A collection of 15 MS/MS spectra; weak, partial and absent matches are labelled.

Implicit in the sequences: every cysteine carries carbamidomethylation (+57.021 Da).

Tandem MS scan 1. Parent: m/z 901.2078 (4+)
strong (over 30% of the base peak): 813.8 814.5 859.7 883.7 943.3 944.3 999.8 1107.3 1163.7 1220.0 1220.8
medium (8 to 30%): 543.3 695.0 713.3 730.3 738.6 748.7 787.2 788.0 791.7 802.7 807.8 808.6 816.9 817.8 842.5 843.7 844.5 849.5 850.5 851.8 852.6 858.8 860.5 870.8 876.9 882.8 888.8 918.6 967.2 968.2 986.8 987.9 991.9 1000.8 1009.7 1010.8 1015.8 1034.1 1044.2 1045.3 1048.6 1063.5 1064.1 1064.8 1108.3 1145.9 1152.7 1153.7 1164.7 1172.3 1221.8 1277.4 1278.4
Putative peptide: KNIFAQFAQDPQSQLAQLIAMEHMFAVAAPER picked at isotope +1
P(correct): 85%
Lower-ranked matches: KNIFAQFAQDPQSQLAQ[Deamidated]LIAMEHMFAVAAPER 5%
Theoretical neutral mass: 3599.8017 Da | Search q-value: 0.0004 | Source protein: eIF5Bbm (EIF5Bbp, D5LAU2) | Residues: 365-396 | Observed mass: 3600.802 Da (M+1 peak) | Stretches of unproven order: K1-F7, A8-Q9, P11-Q14, A16-F25, A26-V27, A28-R32
Annotated peaks, assuming the first: y5 = 543.3 | y7 = 713.3 | y17++ = 943.3 | y18++ = 999.8 | y22++ = 1220.0 | y22+++ = 813.8 | y23++ = 1277.4 | b7 = 849.5 | b9 = 1048.6 | b10 = 1163.7 | b12++ or y12++ = 695.0 | b13++ or y20+++ = 738.6 | y20++ or b20++ = 1107.3 | b10 M+1 = 1164.7

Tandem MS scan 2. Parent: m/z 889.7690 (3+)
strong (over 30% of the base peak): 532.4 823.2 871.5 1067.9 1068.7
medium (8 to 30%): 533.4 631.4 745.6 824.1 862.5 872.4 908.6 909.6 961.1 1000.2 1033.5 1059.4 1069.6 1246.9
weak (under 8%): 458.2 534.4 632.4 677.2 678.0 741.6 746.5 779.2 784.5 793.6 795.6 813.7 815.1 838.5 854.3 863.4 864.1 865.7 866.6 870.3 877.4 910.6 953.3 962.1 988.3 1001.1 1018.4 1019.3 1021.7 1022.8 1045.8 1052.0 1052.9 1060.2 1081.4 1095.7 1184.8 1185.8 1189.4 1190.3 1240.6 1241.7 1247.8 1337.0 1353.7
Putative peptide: NQGATCYMNSLLQYLYNVPLFR picked at isotope +2
P(correct): 95%
Theoretical neutral mass: 2664.2829 Da | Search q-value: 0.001 | Source protein: ubiquitinyl hydrolase 1 (CHLRE_07g336200v5, A0A2K3DKA3) | Residues: 192-213 | Observed mass: 2666.285 Da (M+2 peak) | Stretches of unproven order: N1-L11, P19-R22
Annotated peaks: y4 = 532.4 | y5 = 631.4 | y6 = 745.6 | y7 = 908.6 | y8 = 1021.7 | y9 = 1184.8 | b11 = 1240.6 | b12 = 1353.7 | b13++ = 741.6 | b14++ = 823.2 | b16++ = 961.1 | b18++ = 1067.9 | y4 M+1 = 533.4 | y6 M+1 = 746.5 | y7 M+1 = 909.6 | y9 M+1 = 1185.8

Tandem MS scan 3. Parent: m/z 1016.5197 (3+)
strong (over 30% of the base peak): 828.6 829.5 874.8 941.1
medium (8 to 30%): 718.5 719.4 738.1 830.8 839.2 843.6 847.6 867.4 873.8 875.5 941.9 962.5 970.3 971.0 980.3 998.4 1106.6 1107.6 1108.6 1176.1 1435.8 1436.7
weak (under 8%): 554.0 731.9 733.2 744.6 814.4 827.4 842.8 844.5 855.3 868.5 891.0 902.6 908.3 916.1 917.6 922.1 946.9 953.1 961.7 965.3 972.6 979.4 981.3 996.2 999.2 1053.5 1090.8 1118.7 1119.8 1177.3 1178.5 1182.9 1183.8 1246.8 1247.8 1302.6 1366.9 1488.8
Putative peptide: unassigned
Observed mass: 3046.537 Da

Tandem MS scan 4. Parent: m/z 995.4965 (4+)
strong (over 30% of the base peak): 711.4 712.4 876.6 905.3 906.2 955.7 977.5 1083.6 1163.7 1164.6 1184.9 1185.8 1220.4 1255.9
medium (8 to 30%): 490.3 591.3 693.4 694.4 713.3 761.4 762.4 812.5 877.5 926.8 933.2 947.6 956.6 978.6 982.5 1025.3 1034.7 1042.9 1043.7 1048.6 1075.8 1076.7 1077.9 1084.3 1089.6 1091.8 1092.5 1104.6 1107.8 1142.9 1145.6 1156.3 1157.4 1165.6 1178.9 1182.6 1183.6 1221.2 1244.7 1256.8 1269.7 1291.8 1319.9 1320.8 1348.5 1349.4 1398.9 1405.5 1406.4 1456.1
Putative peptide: QRLDVNGAAAATN[Deamidated]GGAAAGESVTVFVGNLSWSASEDDIKK picked at isotope +1
P(correct): 30%
Lower-ranked matches: QRLDVNGAAAATNGGAAAGESVTVFVGNLSWSASEDDIKK picked at isotope +2 20%; QRLDVNGAAAATNGGAAAGESVTVFVGN[Deamidated]LSWSASEDDIKK picked at isotope +1 15%; QRLDVN[Deamidated]GAAAATNGGAAAGESVTVFVGNLSWSASEDDIKK picked at isotope +1 10%
Observed mass: 3977.957 Da (M+1 peak)
Annotated peaks, assuming the first: y8 = 905.3 | y22++ = 1184.9 | y23++ = 1220.4 | y24++ = 1255.9 | y26++ = 1319.9 | y28++ = 1405.5 | y29++ = 1456.1 | b23++ = 1042.9 | b24++ = 1092.5 | y21++ or y36+++ = 1156.3 | y8 M+1 = 906.2

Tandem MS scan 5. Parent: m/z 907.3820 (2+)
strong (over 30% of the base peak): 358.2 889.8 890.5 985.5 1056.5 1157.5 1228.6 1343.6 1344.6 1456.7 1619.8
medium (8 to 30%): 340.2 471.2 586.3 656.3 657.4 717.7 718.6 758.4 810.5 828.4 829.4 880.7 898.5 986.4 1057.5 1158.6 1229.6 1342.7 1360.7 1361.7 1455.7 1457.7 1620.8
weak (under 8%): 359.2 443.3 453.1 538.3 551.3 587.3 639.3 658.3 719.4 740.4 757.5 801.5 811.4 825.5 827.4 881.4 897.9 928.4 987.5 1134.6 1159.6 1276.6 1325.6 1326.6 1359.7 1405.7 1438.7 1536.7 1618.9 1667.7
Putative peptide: GHYLN[Deamidated]ATAGTCEEMMK
P(correct): 99%
Theoretical neutral mass: 1812.7481 Da | Error: +0.7 ppm | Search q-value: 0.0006 | Source protein: Ribulose bisphosphate carboxylase large chain (rbcL, P00877) | Residues: 237-252 | Observed mass: 1812.749 Da | Stretches of unproven order: G1-H2, C11-E12
Annotated peaks: y4 = 538.3 | y6 = 827.4 | y7 = 928.4 | y8 = 985.5 | y9 = 1056.5 | y10 = 1157.5 | y11 = 1228.6 | y12 = 1343.6 | y13 = 1456.7 | y14 = 1619.8 | y14++ = 810.5 | b3 = 358.2 | b4 = 471.2 | b5 = 586.3 | b6 = 657.4 | b7 = 758.4 | b8 = 829.4 | b12 = 1276.6 | b13 = 1405.7 | b14 = 1536.7 | b15 = 1667.7 | y12-H2O = 1325.6 | y13-H2O = 1438.7 | b3-H2O = 340.2 | b6-H2O = 639.3 | b7-H2O = 740.4 | a4 = 443.3 | p-H2O++ = 898.5 | b3 M+1 = 359.2 | b5 M+1 = 587.3 | b6 M+1 = 658.3 | y8 M+1 = 986.4 | y9 M+1 = 1057.5 | y10 M+1 = 1158.6 | y11 M+1 = 1229.6 | y12 M+1 = 1344.6 | y13 M+1 = 1457.7 | y14 M+1 = 1620.8

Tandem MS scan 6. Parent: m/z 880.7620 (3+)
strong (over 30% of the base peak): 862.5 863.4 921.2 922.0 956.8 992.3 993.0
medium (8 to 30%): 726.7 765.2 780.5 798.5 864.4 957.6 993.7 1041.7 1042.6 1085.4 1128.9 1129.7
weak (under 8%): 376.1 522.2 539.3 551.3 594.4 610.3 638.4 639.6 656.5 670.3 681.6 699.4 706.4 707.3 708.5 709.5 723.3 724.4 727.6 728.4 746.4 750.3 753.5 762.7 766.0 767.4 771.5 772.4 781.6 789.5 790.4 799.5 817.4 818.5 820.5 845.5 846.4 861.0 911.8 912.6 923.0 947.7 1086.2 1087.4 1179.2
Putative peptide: LGLVSSVAAPPEGEDEKAAAGGGGGGGDGR picked at isotope +2
P(correct): 90%
Theoretical neutral mass: 2637.2631 Da | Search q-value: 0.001 | Source protein: Uncharacterized protein (CHLRE_10g463150v5, A0A2K3DC00) | Residues: 260-289 | Observed mass: 2639.264 Da (M+2 peak) | Stretches of unproven order: L1-V4, P10-A19, G21-R30
Annotated peaks: y10 = 746.4 | y11 = 817.4 | y21++ = 921.2 | y22++ = 956.8 | y23++ = 992.3 | y24++ = 1041.7 | y25++ = 1085.4 | y26++ = 1128.9 | b7 = 656.5 | b9 = 798.5 | b8-H2O = 709.5 | b9-H2O = 780.5 | b9-H2O M+1 = 781.6

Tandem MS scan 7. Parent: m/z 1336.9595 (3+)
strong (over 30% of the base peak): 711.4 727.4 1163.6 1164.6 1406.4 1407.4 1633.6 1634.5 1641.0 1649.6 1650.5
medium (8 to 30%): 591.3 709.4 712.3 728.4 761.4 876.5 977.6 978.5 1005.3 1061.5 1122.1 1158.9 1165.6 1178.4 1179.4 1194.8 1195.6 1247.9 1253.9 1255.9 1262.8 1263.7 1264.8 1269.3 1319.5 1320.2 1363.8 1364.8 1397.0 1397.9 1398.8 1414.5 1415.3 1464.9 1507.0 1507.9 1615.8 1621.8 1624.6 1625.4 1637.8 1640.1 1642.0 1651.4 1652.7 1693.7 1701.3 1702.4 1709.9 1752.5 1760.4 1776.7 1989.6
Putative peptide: M[Oxidation]TPQLGVPPEECGAAVAAESSTGTWTTVWTDGLTSLDR picked at isotope +1
P(correct): 35%
Lower-ranked matches: MTPQLGVP[Oxidation]PEECGAAVAAESSTGTWTTVWTDGLTSLDR picked at isotope +1 25%; MTPQLGVPP[Oxidation]EECGAAVAAESSTGTWTTVWTDGLTSLDR picked at isotope +1 25%
Source protein: Ribulose bisphosphate carboxylase large chain (rbcL, P00877) | Residues: 42-79 | Observed mass: 4007.857 Da (M+1 peak)
Annotated peaks, assuming the first: y5 = 591.3 | y7 = 761.4 | y8 = 876.5 | y9 = 977.6 | y10 = 1163.6 | y11 = 1262.8 | y12 = 1363.8 | y13 = 1464.9 | y22++ = 1178.4 | y31++ = 1633.6 | b11 = 1195.6 | b32++ = 1652.7 | b31++ or y31-H2O++ = 1624.6 | y9 M+1 = 978.5 | y10 M+1 = 1164.6 | y11 M+1 = 1263.7 | y12 M+1 = 1364.8

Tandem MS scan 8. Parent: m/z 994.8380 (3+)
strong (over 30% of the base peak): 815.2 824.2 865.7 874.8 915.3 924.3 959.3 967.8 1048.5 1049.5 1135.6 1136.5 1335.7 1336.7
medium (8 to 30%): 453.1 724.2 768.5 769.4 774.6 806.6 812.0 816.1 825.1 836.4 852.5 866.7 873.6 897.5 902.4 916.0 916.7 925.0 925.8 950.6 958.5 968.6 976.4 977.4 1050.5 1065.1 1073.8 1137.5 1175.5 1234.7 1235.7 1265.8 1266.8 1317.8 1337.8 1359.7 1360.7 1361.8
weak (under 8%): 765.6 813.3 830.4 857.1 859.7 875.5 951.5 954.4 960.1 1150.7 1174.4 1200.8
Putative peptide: LKNNLVGHHGYVNTVTVSPDGSLCASGGK picked at isotope +1
P(correct): 80%
Lower-ranked matches: LKNNLVGHHGYVN[Deamidated]TVTVSPDGSLCASGGK 5%
Source protein: Small ribosomal subunit protein RACK1 (GBLP, P25387) | Residues: 186-214 | Observed mass: 2981.492 Da (M+1 peak)
Annotated peaks, assuming the first: y9 = 836.4 | y11 = 1048.5 | y12 = 1135.6 | y13 = 1234.7 | y14 = 1335.7 | y16++ = 768.5 | y23++ = 1150.7 | b13++ = 724.2 | b14++ = 774.6 | b15++ = 824.2 | b16++ = 874.8 | b17++ = 924.3 | b18++ = 967.8 | b20++ = 1073.8 | b25++ = 1317.8 | b8-NH3 = 859.7 | b14-H2O++ = 765.6 | b15-H2O++ = 815.2 | b16-H2O++ = 865.7 | b17-H2O++ = 915.3 | y11 M+1 = 1049.5 | y12 M+1 = 1136.5 | y13 M+1 = 1235.7 | y14 M+1 = 1336.7

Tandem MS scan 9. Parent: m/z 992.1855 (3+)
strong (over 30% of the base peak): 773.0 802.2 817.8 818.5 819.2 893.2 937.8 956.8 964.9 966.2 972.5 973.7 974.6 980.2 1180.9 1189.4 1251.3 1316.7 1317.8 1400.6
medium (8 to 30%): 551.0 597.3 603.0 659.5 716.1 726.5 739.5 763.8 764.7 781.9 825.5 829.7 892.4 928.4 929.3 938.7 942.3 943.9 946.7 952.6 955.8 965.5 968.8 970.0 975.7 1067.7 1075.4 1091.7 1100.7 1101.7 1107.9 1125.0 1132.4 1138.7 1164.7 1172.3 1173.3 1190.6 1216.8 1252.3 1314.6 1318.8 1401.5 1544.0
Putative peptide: HPNRPTCLDIILNITDKFVELHGDR picked at isotope +1
P(correct): 98%
Theoretical neutral mass: 2972.5291 Da | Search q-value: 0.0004 | Source protein: acetyl-CoA carboxytransferase (CHLRE_12g519100v5, A8J646) | Residues: 133-157 | Observed mass: 2973.535 Da (M+1 peak) | Stretches of unproven order: H1-D9, N13-I14, T15-D16, L21-H22, G23-D24
Annotated peaks: y5 = 597.3 | y6 = 726.5 | y7 = 825.5 | y8 = 972.5 | y9 = 1100.7 | y9++ = 551.0 | y11 = 1316.7 | y13 = 1544.0 | y16++ = 942.3 | b9 = 1091.7 | b10++ = 603.0 | b12++ = 716.1 | b14++ = 829.7 | b16++ = 937.8 | b18++ = 1075.4 | b19++ = 1125.0 | b20++ = 1189.4 | b22++ = 1314.6 | b24++ = 1400.6 | y9 M+1 = 1101.7

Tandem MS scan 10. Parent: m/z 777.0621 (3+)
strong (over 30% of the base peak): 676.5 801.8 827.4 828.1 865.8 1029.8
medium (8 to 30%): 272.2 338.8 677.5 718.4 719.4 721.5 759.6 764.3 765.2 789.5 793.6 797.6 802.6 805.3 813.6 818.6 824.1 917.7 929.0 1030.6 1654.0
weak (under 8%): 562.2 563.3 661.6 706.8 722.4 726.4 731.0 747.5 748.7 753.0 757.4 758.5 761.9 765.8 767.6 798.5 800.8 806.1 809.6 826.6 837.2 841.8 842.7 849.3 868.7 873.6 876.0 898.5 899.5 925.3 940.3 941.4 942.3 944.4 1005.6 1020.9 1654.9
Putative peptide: VAISAAAAAAAANAASGAQAGVNGDTR picked at isotope +2
P(correct): 80%
Lower-ranked matches: VAISAAAAAAAAN[Deamidated]AASGAQAGVNGDTR picked at isotope +1 10%
Source protein: Nucleotide-diphospho-sugar transferase domain-containing protein (CHLRE_07g347750v5, A0A2K3DL22) | Residues: 312-338 | Observed mass: 2328.164 Da (M+2 peak)
Annotated peaks, assuming the first: y5 = 562.2 | y7 = 718.4 | y8 = 789.5 | y9 = 917.7 | y17++ = 765.8 | y18++ = 801.8 | y19++ = 837.2 | b9 = 726.4 | b10 = 797.6 | b11 = 868.7 | b20++ = 805.3 | y16-H2O++ = 721.5 | y19-H2O++ = 828.1

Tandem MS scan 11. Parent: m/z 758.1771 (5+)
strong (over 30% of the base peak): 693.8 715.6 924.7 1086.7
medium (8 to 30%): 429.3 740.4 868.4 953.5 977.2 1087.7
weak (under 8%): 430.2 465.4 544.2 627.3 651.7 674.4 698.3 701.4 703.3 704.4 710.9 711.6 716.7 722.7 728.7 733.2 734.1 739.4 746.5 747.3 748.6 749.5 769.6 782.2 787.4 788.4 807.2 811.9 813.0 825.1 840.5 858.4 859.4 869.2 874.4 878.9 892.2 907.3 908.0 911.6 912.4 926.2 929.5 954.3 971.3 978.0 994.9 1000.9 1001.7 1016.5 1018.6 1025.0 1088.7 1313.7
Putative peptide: AADGSAATAAAASPAPAPAPKPAPLHMTFDDGRGDGDVLK picked at isotope +1
P(correct): 90%
Theoretical neutral mass: 3784.8479 Da | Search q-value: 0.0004 | Source protein: Uncharacterized protein (CHLRE_01g038850v5, A0A2K3E781) | Residues: 376-415 | Observed mass: 3785.849 Da (M+1 peak) | Stretches of unproven order: A1-A7, T8-A10, P14-A15, P16-R33, G34-K40
Annotated peaks: y7 = 703.3 | y25+++ = 868.4 | y28+++ = 953.5 | y29+++ = 977.2 | b7 = 544.2 | b10 = 787.4 | b11 = 858.4 | b12 = 929.5 | b13 = 1016.5 | b8-H2O = 627.3 | b11-H2O = 840.5 | b10 M+1 = 788.4

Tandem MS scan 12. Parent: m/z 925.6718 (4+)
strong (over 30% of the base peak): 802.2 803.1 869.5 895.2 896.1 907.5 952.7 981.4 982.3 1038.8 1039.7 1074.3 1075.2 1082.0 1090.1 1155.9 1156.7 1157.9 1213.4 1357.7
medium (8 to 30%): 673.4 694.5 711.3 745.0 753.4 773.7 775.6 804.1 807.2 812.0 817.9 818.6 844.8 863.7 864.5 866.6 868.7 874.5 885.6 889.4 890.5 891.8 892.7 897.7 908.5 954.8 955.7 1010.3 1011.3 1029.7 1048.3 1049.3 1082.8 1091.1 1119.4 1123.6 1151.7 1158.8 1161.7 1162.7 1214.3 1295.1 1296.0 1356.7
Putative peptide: VKPEGAGGGGGGGGAYDYADGDGEGGGGGYLRPDALDQAR picked at isotope +3
P(correct): 90%
Theoretical neutral mass: 3695.6473 Da | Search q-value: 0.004 | Source protein: Mre11 DNA-binding domain-containing protein (CHLRE_12g556911v5, A0A2K3D5Q6) | Residues: 416-455 | Observed mass: 3698.658 Da (M+3 peak) | Stretches of unproven order: V1-E4, G5-G9, G10-A15, D20-G21, G25-R32, P33-D34, A35-R40
Annotated peaks: y6 = 673.4 | y8 = 885.6 | y17++ = 866.6 | y18++ = 895.2 | y19++ = 952.7 | y21++ = 1038.8 | y22++ = 1074.3 | y23++ = 1155.9 | y24++ = 1213.4 | y25+++ = 863.7 | y36+++ = 1082.0 | b9 = 753.4 | b17++ = 694.5 | b21++ = 897.7 | b22++ = 954.8 | b24++ = 1048.3 | y12-H2O = 1356.7 | b13 or y20++ = 981.4

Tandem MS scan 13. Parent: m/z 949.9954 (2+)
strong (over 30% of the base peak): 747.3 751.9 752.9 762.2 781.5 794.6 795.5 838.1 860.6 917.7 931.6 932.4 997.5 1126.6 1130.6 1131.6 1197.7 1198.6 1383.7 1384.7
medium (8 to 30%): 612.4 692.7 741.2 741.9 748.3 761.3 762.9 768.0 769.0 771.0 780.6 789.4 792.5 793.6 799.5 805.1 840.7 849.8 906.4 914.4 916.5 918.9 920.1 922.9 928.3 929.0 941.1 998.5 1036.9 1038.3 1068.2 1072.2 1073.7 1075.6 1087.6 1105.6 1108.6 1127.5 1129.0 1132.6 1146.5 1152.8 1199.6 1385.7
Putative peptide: SLNTVWAEHLSEEVKR picked at isotope +1
P(correct): 98%
Theoretical neutral mass: 1896.9694 Da | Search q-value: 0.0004 | Observed mass: 1897.976 Da (M+1 peak) | Stretches of unproven order: S1-N3, S11-R16
Annotated peaks: y6 = 747.3 | y7 = 860.6 | y8 = 997.5 | y9 = 1126.6 | y10 = 1197.7 | y11 = 1383.7 | y12++ = 741.9 | y13++ = 792.5 | y9-H2O = 1108.6 | y6 M+1 = 748.3 | y8 M+1 = 998.5 | y9 M+1 = 1127.5 | y10 M+1 = 1198.6 | y11 M+1 = 1384.7

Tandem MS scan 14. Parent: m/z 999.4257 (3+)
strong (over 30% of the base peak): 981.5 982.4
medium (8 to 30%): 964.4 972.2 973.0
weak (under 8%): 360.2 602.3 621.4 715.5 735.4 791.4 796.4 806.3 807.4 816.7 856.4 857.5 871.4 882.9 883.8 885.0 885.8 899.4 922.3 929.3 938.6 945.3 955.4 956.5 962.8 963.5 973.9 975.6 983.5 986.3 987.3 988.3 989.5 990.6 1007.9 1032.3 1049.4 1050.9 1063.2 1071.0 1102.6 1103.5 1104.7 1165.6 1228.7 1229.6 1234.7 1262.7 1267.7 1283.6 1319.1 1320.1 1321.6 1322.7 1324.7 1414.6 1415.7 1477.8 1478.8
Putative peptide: VLMPDEWDPALM[Oxidation]GDDEDDEADFINAR picked at isotope +1
P(correct): 75%
Observed mass: 2995.255 Da (M+1 peak)
Annotated peaks: y3 = 360.2 | y6 = 735.4 | y7 = 806.3 | y10 = 1165.6 | y14++ = 791.4 | b7 = 871.4 | b8 = 986.3 | b11 = 1267.7 | b12 = 1414.6 | b17++ = 973.0 | y5-H2O = 602.3 | b17-H2O++ = 964.4 | b12 M+1 = 1415.7

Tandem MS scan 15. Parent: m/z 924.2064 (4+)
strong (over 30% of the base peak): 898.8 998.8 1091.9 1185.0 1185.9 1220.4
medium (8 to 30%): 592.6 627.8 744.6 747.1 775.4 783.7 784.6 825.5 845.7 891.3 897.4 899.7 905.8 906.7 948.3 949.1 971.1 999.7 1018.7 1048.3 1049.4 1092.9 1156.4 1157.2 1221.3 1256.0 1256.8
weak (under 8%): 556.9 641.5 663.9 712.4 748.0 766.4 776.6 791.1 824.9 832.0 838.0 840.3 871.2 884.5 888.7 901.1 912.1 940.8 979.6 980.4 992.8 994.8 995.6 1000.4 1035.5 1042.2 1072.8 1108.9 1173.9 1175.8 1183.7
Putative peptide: LDVNGAAAATNGGAAAGESVTVFVGNLSWSASEDDIKK picked at isotope +1
P(correct): 85%
Lower-ranked matches: LDVNGAAAATNGGAAAGESVTVFVGN[Deamidated]LSWSASEDDIKK 10%
Theoretical neutral mass: 3691.7966 Da | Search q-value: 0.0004 | Source protein: RRM domain-containing protein (CHLRE_06g275100v5, A0A2K3DNK6) | Residues: 228-265 | Observed mass: 3692.796 Da (M+1 peak) | Stretches of unproven order: L1-A7, T10-N11, G12-A14, V20-T21, F23-V24, N26-W29, A31-K38
Annotated peaks, assuming the first: y8 = 905.8 | y9 = 992.8 | y13++ = 747.1 | y16++ = 898.8 | y17++ = 948.3 | y19++ = 1048.3 | y20++ = 1091.9 | y21++ = 1156.4 | y22++ = 1185.0 | y23++ = 1220.4 | y24++ = 1256.0 | b7 = 641.5 | b9 = 783.7 | b11 = 998.8 | b14 = 1183.7 | b24++ = 1072.8 | y8-NH3 = 888.7 | b21-H2O++ = 891.3 | b9 M+1 = 784.6 | b11 M+1 = 999.7

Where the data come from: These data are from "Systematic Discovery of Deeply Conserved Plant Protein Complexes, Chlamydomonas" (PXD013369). The sample originates from Chlamydomonas reinhardtii. For digestion, trypsin was used. MS2 resolution: low (0.5 m/z tolerance).